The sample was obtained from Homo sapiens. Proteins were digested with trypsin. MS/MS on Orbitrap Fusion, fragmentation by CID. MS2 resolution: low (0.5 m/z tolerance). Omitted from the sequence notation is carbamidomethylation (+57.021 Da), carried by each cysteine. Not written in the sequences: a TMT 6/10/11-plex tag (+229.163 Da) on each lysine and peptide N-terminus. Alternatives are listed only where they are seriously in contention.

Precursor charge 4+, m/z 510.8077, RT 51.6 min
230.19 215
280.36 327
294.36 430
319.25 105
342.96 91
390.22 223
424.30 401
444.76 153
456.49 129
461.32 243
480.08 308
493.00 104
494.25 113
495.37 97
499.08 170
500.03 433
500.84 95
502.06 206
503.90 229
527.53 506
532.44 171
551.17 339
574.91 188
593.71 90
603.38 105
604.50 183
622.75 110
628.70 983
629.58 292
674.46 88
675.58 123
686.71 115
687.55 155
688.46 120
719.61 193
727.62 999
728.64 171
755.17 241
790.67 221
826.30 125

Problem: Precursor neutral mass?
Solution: Taking the proton mass 1.00728 off the m/z and then multiplying by 4 gives 2039.202 Da.

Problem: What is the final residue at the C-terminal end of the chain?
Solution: The residue is arginine (R).

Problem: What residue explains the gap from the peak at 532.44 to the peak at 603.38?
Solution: The difference is 70.94, which corresponds to alanine (A), residue mass 71.04.

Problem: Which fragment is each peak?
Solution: 319.25 is y3 | 390.22 is y4 | 461.32 is y5 | 532.44 is y6 | 603.38 is y7 | 674.46 is y8 | 727.62 is y16(2+) | 294.36 is b1(2+) | 342.96 is b2(2+) | 456.49 is b9(3+) | 719.61 is b10(2+) | 480.08 is b10(3+) | 755.17 is b11(2+) | 503.90 is b11(3+) | 790.67 is b12(2+) | 527.53 is b12(3+) | 826.30 is b13(2+) | 551.17 is b13(3+) | 574.91 is b14(3+)

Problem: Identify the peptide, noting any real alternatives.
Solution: KPVSRPATAAAAAAGSR (secure, 99%)

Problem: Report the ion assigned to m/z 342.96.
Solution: The peak at m/z 342.96 is assigned to b2(2+), which represents the first 2 residues (KP), charge 2+.